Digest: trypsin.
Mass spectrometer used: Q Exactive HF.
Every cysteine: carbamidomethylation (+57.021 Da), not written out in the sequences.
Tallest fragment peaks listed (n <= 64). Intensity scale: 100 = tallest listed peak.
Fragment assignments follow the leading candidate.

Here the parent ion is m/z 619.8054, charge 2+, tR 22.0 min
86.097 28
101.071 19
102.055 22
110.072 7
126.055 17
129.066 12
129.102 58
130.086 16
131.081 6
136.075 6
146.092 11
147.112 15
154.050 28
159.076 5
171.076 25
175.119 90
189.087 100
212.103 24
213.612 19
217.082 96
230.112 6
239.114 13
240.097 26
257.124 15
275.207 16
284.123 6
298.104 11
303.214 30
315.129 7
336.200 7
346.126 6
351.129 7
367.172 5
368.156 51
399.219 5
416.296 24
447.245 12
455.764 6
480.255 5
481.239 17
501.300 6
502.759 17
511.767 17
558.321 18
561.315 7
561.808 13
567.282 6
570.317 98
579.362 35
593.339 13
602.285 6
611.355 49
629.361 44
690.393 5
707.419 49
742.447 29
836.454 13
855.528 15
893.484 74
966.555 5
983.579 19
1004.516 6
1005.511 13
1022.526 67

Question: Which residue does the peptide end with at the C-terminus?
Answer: Arginine [R].

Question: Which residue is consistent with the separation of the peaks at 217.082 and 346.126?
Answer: The separation is 129.044, consistent with glutamate (E) at residue mass 129.043.

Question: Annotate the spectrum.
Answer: 86.097 -> immonium L/I, 101.071 -> immonium Q, 102.055 -> immonium E, 136.075 -> immonium Y, 175.119 -> y1, 189.087 -> a2, 217.082 -> b2, 303.214 -> y2, 315.129 -> int(GEQ), 346.126 -> b3, 416.296 -> y3, 447.245 -> y7++, 502.759 -> y8-H2O++, 511.767 -> y8++, 567.282 -> y9-H2O++, 579.362 -> y4, 690.393 -> y5-NH3, 707.419 -> y5, 893.484 -> y7, 1004.516 -> y8-H2O, 1022.526 -> y8

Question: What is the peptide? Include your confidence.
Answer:
  SEEGEQYIKR (prob. 0.99)

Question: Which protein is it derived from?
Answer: Protein sleepless (DPMN_131817, A0A9D4JBI7), residues 184 to 193.

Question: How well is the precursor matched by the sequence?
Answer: Calculation gives m/z 619.8042, hence an error of +1.9 ppm.

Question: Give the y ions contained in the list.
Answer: y1, y2, y3, y4, y5, y7 and y8.